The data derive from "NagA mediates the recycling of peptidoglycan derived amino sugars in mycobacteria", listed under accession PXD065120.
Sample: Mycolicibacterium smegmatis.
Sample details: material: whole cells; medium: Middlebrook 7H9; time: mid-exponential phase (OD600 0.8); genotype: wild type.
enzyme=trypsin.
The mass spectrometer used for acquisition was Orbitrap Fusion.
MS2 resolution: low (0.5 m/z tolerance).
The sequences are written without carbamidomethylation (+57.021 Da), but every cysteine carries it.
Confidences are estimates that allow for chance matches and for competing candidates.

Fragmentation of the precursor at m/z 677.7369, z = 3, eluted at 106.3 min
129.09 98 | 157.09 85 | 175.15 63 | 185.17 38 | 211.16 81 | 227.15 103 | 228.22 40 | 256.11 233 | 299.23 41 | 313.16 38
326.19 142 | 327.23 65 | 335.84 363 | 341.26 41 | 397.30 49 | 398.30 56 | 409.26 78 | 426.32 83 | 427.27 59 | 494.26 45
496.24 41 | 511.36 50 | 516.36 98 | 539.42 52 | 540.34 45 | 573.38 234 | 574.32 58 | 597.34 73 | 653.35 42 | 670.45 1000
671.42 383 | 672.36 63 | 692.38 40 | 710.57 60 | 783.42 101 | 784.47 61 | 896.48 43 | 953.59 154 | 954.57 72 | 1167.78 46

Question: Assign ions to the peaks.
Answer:
175.15  y1
516.36  y6
573.38  y7
670.45  y8
335.84  y8^2
783.42  y9
896.48  y10
953.59  y11
1167.78  y13
157.09  b2
256.11  b3
185.17  b4^2
426.32  b5
539.42  b6
653.35  y8-17
129.09  a2
341.26  a4
398.30  a5
511.36  a6
574.32  y7 M+1
671.42  y8 M+1
784.47  y9 M+1
954.57  y11 M+1

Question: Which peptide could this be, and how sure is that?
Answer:
#1 GVVIGLPEVTLGLLPGGGGVAR, probability 0.99

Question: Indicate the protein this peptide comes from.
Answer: 3-hydroxyacyl-CoA dehydrogenase (MSMEG_5720, A0R465), residues 134 to 155.